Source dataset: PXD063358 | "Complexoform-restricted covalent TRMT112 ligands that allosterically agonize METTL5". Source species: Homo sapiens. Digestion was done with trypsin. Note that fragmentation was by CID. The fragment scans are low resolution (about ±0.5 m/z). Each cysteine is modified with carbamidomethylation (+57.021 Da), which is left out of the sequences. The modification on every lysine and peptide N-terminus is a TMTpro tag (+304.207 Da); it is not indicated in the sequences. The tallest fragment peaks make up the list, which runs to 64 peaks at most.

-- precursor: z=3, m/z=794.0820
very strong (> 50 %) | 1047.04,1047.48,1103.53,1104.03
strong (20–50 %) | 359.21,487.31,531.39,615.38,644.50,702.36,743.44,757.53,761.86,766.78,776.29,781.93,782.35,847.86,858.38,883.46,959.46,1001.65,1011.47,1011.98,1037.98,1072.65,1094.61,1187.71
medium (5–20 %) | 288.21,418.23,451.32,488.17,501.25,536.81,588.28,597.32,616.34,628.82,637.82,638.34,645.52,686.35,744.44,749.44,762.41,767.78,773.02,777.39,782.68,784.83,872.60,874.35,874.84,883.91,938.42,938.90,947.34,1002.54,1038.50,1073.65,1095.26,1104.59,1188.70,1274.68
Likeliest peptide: IIILDEADSM(ox)TDGAQQALR [99%]
Elemental formula: C94[13C]7H171N25[15N]2O36S
Error: -1.5 ppm
Matched intensity: 62%
Bonds covered: 18 of 18
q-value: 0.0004
Organism: Homo sapiens
Ions assigned:
  1047.04 b17++
  1104.03 b18++
  615.38 y5
  487.31 y4
  1187.71 b8
  959.46 y9
  743.44 y7
  644.50 b3
  858.38 y8
  757.53 b4
  1072.65 b7
  1011.47 b16++
  702.36 b10-H2O++
  1094.61 b18-H2O++
  1001.65 b6
  761.86 b11++
  847.86 b13++
  359.21 y3
  883.46 b14++
  531.39 b2
  1037.98 b17-H2O++
  288.21 y2
  872.60 b5
  638.34 b9++
  1002.54 b6 13C
  1274.68 b9
  616.34 y5 13C
  1073.65 b7 13C
  1188.70 b8 13C
  597.32 y11++ or y5-H2O
  744.44 y7 13C
  686.35 y6
  645.52 b3 13C
  488.17 y4 13C
  418.23 b1